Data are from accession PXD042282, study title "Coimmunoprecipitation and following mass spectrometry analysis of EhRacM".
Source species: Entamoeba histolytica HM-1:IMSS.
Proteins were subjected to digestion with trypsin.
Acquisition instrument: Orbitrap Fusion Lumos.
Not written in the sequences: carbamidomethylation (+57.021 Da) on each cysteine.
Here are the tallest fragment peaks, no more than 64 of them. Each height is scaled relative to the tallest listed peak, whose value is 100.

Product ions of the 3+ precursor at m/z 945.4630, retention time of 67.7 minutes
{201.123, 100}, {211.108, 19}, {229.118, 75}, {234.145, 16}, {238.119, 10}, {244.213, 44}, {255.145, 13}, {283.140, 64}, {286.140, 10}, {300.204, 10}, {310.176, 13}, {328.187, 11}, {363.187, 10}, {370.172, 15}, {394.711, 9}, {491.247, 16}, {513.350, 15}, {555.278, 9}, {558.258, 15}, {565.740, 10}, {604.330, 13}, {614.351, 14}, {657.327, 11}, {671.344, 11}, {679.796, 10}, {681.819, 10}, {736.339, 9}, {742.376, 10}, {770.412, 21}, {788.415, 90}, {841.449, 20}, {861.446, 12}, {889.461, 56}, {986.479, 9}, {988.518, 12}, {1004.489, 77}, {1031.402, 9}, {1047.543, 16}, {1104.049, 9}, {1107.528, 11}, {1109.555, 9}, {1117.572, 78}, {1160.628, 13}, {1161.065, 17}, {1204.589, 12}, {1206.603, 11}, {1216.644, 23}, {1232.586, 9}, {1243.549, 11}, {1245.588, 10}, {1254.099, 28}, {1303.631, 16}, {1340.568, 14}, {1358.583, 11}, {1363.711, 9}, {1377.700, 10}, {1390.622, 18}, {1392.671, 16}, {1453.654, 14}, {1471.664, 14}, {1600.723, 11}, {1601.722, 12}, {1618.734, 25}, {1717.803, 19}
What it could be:
#1 EVVGENGEGERSDLFVIDTPSLQESK (confidence 99%)
Modified residues: none
Molecular formula: C120H192N32O47
Error: +1.9 ppm
Cleavages seen: 16 of 25
Neutral mass: 2833.367 Da
Order taken from the database: E1-V2, G4-E5, G7-S12, P20-S21, S25-K26
Marked peaks: a2 201.123; b2-H2O 211.108; b2 229.118; y2 234.145; int VGE 286.140; b3-H2O 310.176; b3 328.187; y3 363.187; y7^2+ 394.711; y4 491.247; int PSLQE 555.278; y5 604.330; b13^2+ 679.796; b14^2+ 736.339; y7-H2O 770.412; y7 788.415; y8 889.461; y9-H2O 986.479; y9 1004.489; y20^2+ 1104.049; y10 1117.572; y21^2+ 1161.065; y11 1216.644; b12 1243.549; y23-NH3^2+ 1245.588; y23^2+ 1254.099; y24^2+ 1303.631; b13-H2O 1340.568; b13 1358.583; y12 1363.711; b14-H2O 1453.654; b14 1471.664; b15-H2O 1600.723; b15-NH3 1601.722; b15 1618.734; b16 1717.803